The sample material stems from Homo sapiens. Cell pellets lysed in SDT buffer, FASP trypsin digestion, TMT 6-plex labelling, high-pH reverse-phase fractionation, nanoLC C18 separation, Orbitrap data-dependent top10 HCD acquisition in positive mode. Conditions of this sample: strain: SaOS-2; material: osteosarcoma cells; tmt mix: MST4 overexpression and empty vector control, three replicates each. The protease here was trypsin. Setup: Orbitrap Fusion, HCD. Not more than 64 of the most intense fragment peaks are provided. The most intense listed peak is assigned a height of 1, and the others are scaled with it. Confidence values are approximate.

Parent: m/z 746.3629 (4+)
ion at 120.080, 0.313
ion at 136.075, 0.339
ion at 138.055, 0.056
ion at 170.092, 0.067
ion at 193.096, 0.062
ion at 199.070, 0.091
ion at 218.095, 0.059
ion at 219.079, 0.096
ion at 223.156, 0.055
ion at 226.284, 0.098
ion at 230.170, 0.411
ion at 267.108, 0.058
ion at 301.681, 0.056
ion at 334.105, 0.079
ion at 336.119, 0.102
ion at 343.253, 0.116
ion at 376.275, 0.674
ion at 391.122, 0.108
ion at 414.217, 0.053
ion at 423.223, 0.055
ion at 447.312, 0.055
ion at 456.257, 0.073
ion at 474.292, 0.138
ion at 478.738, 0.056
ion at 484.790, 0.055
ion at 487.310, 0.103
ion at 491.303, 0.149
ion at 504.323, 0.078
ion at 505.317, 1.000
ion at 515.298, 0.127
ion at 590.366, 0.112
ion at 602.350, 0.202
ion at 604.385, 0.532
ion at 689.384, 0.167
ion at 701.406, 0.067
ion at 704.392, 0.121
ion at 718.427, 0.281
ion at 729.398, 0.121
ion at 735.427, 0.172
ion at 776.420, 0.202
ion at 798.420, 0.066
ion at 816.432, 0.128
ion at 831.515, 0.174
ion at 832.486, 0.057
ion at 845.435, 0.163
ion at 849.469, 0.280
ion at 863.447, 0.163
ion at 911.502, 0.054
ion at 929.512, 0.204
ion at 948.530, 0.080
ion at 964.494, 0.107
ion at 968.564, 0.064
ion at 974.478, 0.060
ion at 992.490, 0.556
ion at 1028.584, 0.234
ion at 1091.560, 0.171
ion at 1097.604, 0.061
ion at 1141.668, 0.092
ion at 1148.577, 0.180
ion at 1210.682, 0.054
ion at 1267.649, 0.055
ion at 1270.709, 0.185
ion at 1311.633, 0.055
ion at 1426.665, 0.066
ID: [TMT6plex]-IMQSSSEVGYDAM[Oxidation]AGDFVNMVEK[TMT6plex]
Match probability: 99%
Alternative assignments: nothing close
Modifications: a TMT 6/10/11-plex tag on the N-terminus, oxidation on M13 and a TMT 6/10/11-plex tag on K23
Elemental formula: C122[13C]8H206N28[15N]2O43S3
Bonds covered: 18 of 22
Measured neutral mass: 2981.422 Da
Stretches of unproven order: A12-A14, G15-F17
Peak labels:
  505.317 y2
  376.275 y1
  992.490 b7
  604.385 y3
  230.170 intact tag
  136.075 immonium Y
  120.080 immonium F
  849.469 y5
  776.420 b5
  602.350 b3
  1148.577 b9
  735.427 y4
  1091.560 b8
  689.384 b4
  863.447 b6
  845.435 b6-H2O
  474.292 b2
  343.253 b1
  964.494 a7
  487.310 y2-H2O
  336.119 internal-GYD
  219.079 internal-AM[Oxidation]
  948.530 y6
  334.105 internal-DAM[Oxidation]
  1426.665 b11
  974.478 b7-H2O
  1267.649 y9
  1311.633 b10